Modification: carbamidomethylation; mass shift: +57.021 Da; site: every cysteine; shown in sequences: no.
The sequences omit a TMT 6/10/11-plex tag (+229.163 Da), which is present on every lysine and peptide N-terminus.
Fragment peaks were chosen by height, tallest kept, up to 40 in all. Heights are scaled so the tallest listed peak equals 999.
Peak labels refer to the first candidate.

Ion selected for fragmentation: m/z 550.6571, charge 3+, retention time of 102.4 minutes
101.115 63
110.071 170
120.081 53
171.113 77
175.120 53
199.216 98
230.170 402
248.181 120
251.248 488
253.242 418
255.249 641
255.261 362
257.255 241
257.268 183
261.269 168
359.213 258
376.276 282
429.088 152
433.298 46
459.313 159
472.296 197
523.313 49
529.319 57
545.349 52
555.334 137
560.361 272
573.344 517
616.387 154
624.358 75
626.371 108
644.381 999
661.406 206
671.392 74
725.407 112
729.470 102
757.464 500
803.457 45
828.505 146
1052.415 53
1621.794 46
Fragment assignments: 376.28: y1 +K | 523.31: y2 +M[+15.9949] | 624.36: y3 +T | 725.41: y4 +T | 359.21: b1 +E | 472.30: b2 +I | 573.34: b3 +T | 644.38: b4 +A | 757.46: b5 +L | 828.51: b6 +A | 459.31: y2-CH4SO | 560.36: y3-CH4SO | 661.41: y4-CH4SO | 555.33: b3-H2O | 626.37: b4-H2O | 545.35: a3 | 616.39: a4 | 729.47: a5 | 230.17: tag ion
Candidate peptides:
1. EITALAPTTM[+15.9949]K	0.99
Modified residues: oxidation on M10
Molecular formula: C67[13C]8H130N14[15N]2O22S
Mass error: +1.2 ppm
Intensity explained: 57%
Bonds covered: 10 of 10
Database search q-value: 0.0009
Protein match: Actin, cytoplasmic 2 (A0A3Q2FYD4)
Organism: Cyprinodon variegatus
Order not shown by the fragments: none

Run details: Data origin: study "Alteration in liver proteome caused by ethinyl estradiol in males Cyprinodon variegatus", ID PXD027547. The sample material stems from Cyprinodon variegatus. Conditions of this sample: run type: fraction series; material: liver; sex: male; TMT mix: 5 ethinyl estradiol 100 ng/L pools and 5 solvent control (DMSO) pools; time: 7 days exposure. Digestion was done with trypsin. The instrument was LTQ Orbitrap Elite.